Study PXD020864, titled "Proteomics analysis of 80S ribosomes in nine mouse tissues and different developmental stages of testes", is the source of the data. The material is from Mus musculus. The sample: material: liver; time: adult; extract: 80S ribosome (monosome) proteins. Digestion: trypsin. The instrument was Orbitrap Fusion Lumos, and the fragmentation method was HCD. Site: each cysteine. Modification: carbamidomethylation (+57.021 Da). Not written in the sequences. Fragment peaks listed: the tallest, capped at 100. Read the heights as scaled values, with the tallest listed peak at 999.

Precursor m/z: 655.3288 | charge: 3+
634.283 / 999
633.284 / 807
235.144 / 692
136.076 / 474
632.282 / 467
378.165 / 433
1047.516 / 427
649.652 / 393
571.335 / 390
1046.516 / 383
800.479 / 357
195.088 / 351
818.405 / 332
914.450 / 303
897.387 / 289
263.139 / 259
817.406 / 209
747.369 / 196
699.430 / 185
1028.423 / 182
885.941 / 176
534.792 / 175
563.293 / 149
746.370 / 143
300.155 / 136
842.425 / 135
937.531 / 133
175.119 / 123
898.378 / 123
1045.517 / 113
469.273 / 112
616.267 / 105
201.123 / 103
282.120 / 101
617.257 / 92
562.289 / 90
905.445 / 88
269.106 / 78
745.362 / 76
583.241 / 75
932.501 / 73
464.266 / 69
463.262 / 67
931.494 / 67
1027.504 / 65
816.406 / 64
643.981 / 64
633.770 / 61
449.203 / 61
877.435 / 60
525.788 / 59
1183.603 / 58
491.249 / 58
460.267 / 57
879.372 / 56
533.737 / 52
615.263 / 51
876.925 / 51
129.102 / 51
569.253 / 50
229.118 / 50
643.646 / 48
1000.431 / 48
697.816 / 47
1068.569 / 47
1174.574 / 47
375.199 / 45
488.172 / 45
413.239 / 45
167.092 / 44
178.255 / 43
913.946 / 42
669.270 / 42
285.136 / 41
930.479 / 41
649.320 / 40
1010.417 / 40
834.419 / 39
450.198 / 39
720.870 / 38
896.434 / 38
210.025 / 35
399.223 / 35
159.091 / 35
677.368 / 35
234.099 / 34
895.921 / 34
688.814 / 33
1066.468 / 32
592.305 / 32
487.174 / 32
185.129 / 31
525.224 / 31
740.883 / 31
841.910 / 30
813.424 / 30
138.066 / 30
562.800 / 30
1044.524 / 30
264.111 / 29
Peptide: HGSWGSGLNMHTKPWIR 0.99
Precursor mass error: +0.5 ppm
Explained intensity: 29%
Bonds covered: 11 of 16
Fragment assignments:
ion	m/z
y1	175.119
y4	571.335
y5	699.430
y6	800.479
y7	937.531
y7++	469.273
y8	1068.569
y8++	534.792
y16++	913.946
b2	195.088
b3	282.120
b5	525.224
b7	669.270
b12++	633.284
y7-H2O++	460.267
y8-H2O++	525.788
y15-NH3++	876.925
y16-NH3++	905.445
b3-H2O	264.111
b9-NH3	879.372
b10-NH3	1010.417
b13-NH3++	688.814
a2	167.092
precursor-H2O+++	649.320
precursor-NH3+++	649.652
immonium W	159.091
y15-NH3++ 13C	877.435